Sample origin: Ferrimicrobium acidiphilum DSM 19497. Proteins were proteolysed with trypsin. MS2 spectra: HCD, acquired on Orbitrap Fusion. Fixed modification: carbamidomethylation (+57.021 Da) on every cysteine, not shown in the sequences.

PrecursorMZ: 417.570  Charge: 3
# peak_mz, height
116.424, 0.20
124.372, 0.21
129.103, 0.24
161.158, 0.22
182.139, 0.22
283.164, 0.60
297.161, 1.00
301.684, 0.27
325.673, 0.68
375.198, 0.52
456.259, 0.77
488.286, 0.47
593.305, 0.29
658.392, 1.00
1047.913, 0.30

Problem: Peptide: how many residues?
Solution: Number of residues: 11.

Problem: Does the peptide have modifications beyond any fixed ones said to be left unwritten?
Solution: No.

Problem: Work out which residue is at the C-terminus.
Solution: R, that is, arginine.

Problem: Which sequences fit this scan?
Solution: REIGHGLLAER
Posterior probability: 0.99

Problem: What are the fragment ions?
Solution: 375.20 [y3] | 488.29 [y4] | 658.39 [y6] | 456.26 [b4] | 593.31 [b5] | 297.16 [b5++] | 325.67 [b6++]